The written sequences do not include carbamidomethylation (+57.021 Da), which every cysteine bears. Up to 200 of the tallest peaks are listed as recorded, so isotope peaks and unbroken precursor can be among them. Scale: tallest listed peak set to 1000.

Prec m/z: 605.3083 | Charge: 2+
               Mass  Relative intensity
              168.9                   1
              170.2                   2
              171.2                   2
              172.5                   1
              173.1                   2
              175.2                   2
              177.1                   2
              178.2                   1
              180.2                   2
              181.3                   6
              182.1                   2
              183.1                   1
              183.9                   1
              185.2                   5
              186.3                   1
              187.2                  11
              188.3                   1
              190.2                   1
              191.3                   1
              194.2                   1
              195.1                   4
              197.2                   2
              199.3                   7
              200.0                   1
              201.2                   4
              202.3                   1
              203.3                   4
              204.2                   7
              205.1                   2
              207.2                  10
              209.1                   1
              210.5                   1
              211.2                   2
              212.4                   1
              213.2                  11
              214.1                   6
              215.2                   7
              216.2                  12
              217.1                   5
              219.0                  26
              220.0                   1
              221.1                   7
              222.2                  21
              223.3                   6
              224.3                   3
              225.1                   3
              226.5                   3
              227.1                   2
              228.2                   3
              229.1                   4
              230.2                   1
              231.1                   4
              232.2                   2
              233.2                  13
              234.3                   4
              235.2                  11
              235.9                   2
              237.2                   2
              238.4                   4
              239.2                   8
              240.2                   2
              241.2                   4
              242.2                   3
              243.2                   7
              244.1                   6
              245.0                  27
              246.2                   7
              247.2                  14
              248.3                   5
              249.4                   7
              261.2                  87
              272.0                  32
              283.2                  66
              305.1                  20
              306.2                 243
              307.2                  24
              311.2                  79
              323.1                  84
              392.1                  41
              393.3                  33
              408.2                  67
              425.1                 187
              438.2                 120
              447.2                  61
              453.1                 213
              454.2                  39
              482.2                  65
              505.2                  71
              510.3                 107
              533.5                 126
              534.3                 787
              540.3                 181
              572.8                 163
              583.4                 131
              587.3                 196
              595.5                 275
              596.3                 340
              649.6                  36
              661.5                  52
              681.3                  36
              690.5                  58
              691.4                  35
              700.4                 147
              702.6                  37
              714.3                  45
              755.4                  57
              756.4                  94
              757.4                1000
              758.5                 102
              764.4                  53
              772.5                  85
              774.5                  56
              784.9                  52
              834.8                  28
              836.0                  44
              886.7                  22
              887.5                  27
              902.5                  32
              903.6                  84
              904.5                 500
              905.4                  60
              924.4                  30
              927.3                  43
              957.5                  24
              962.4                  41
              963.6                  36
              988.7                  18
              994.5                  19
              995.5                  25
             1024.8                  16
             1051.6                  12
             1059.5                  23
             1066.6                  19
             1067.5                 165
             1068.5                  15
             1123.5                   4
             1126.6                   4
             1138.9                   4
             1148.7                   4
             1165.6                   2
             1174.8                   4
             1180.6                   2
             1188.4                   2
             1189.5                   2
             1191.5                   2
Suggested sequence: AAYFGVYDTAK(+4.03), probability 0.99
Mods: a SILAC label on K11
Formula: C57H76[2H]4N12O17
Error: +0.4 ppm
Explained intensity: 60%
Bond coverage: 8 of 10
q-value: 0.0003
Neutral mass: 1208.602 Da
Order not fixed by the main ion series: V6-Y7
Annotated peaks:
y2 222.2
b3 306.2
y3 323.1
a4 425.1
y4 438.2
b4 453.1
b4 M+1 454.2
a5 482.2
b5 510.3
y9++ 534.3
y5-H2O 583.4
p-H2O++ 596.3
y6 700.4
y7 757.4
y7 M+1 758.5
b7 772.5
y8 904.5
y8 M+1 905.4
b10 1059.5
y9 1067.5
y9 M+1 1068.5

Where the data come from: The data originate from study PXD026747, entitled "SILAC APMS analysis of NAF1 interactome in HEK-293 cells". The sample under study is from Homo sapiens. SILAC (light/medium/heavy) GFP-Trap IP, SDS-PAGE, ten gel slices, in-gel trypsin digestion, nanoLC on LTQ Orbitrap Elite, CID in ion trap. Sample details: strain: Flp-In T-REx 293; material: cells; time: 3 h induction. The enzyme used for digestion was trypsin. Measured on LTQ Orbitrap Elite. Fragment m/z values are accurate only to about 0.5.